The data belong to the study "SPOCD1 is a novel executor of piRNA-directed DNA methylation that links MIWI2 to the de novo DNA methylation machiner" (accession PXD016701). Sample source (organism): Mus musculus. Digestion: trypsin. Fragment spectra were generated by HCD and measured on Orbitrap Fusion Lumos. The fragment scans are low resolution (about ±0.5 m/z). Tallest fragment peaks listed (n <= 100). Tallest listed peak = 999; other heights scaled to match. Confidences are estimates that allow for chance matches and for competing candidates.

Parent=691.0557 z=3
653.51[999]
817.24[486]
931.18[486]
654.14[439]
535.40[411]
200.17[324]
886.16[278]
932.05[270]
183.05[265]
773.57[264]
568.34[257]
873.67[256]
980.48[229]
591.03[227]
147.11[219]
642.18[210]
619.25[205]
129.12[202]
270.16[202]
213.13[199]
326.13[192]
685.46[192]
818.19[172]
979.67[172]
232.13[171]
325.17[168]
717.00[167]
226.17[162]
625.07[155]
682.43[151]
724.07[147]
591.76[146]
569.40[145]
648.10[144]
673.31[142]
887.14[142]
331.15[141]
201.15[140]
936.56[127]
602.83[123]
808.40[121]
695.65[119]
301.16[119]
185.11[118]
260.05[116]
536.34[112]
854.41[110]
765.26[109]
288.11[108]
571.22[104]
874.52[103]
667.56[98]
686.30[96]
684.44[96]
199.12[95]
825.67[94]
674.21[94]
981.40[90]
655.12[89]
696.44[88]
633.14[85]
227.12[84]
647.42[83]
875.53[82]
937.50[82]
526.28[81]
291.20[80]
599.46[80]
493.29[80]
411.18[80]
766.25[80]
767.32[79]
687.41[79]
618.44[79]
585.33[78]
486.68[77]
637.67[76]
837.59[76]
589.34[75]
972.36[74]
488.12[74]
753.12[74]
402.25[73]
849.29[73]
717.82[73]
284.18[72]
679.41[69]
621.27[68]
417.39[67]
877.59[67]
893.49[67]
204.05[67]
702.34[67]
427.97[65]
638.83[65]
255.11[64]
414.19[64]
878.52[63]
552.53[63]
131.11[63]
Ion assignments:
- 147.11: y1
- 204.05: y2
- 414.19: y4
- 568.34: y6
- 417.39: y8^2
- 602.83: y11^2
- 667.56: y12^2
- 717.00: y13^2
- 773.57: y14^2
- 817.24: y15^2
- 873.67: y16^2
- 931.18: y17^2
- 979.67: y18^2
- 653.51: y18^3
- 326.13: b3
- 526.28: b5
- 129.12: y1-18
- 183.05: a2
Match: LPDLSLVENKEHKPGPIGK (0.99)
PTMs: none
Elemental formula: C93H155N25O28
Mass error: -1.0 ppm
Share of listed intensity explained: 31%
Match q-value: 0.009
Protein: Protein PRRC2C (Prrc2c, Q3TLH4)
Organism: Mus musculus
Neutral mass: 2070.145 Da